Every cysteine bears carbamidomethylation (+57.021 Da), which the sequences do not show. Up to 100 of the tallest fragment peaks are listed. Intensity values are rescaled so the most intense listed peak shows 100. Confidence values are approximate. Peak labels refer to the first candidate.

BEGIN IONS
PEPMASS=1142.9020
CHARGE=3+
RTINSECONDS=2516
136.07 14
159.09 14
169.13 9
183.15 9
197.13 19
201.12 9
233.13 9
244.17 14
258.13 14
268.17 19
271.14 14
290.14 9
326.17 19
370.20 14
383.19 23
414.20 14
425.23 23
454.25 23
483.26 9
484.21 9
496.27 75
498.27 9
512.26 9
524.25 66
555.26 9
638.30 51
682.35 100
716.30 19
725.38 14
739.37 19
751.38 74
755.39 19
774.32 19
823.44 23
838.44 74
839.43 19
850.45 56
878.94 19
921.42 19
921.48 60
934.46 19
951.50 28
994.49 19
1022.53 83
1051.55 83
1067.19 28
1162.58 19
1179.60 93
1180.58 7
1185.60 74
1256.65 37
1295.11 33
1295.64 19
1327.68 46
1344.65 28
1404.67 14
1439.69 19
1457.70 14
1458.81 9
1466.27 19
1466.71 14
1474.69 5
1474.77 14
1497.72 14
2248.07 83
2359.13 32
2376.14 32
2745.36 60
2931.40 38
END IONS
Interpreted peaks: [(136.07, "imm(Y)"), (201.12, "a2"), (268.17, "int. PVA"), (326.17, "b3"), (383.19, "int. DPVA"), (454.25, "int. PVAW"), (496.27, "b5"), (524.25, "y4"), (638.30, "y5"), (682.35, "b6"), (739.37, "b7"), (751.38, "y6"), (838.44, "b8"), (850.45, "y7"), (878.94, "y16++"), (921.48, "y8"), (994.49, "y19++"), (1022.53, "y9"), (1051.55, "b10"), (1162.58, "b11-NH3"), (1179.60, "b11"), (1185.60, "y10"), (1256.65, "y11"), (1295.11, "y24++"), (1327.68, "y12"), (1344.65, "y25++"), (1457.70, "y13-NH3"), (1474.77, "y13"), (2248.07, "y21"), (2359.13, "y22-NH3"), (2376.14, "y22"), (2745.36, "y26"), (2931.40, "y27")]
Best match: LDPVAWGVNVQPYSGSPANFAAYTAVLNPHDR (almost certain, 99%)
Modified residues: none | Formula: C156H228N42O46 | Precursor mass error: +1.4 ppm | Source protein: Serine hydroxymethyltransferase (CEY00_Acc08799, A0A2R6R8Q7) | Location: 92-123 | Measured neutral mass: 3425.684 Da | Order not shown by the fragments: L1-P3, V4-A5, N9-V10, P12-Y13, S14-S16, P17-N19, P29-R32

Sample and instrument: The analysed material came from Actinidia chinensis. Experimental condition: material: extracellular vesicles from pollen; treatment: germinated pollen; medium: germination medium (10% sucrose, boric acid, calcium nitrate). Proteins were digested with trypsin. These spectra were measured on TripleTOF 6600.